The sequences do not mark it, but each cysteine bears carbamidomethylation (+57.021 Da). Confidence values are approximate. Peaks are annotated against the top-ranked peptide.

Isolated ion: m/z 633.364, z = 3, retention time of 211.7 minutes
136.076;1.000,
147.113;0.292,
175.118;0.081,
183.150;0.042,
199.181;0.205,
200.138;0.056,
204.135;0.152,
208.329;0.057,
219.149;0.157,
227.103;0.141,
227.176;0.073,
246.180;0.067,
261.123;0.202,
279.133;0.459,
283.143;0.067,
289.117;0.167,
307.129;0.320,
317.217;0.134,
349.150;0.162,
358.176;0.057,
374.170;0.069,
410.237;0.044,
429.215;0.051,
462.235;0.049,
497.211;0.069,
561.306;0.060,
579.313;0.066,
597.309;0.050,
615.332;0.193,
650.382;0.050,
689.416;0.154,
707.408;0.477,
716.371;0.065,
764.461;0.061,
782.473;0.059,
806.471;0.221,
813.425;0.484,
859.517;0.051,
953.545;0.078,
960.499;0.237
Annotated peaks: {"y1": 147.113, "y2": 246.180, "y5": 650.382, "y6": 707.408, "y7": 806.471, "y8": 953.545, "b8": 782.473, "b8-H2O": 764.461, "a2": 200.138, "internal GYQ": 349.150, "internal GYQL": 462.235, "immonium Y": 136.076}
Match: QVLLASLGYFVGYQLVK
Confidence: high
PTMs: none; Calculated mass: 1897.0713 Da; Bonds covered: 7 of 16; Protein match: NADH dehydrogenase [ubiquinone] 1 subunit C2 (NDUFC2, B5FXS8); Protein positions: 51-67; Taxon: Taeniopygia guttata; Observed mass: 1897.070 Da; Residues whose order the peaks leave open: Q1-G8, Y13-L15

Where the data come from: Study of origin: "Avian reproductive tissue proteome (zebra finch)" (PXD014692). The sample derives from Taeniopygia guttata. Sample conditions: run type: fraction series; extract: RIPA buffer protein extract, SDS-PAGE in-gel tryptic digest. The protein sample was treated with trypsin for digestion. Tandem mass spectra were obtained on Q Exactive by means of HCD fragmentation.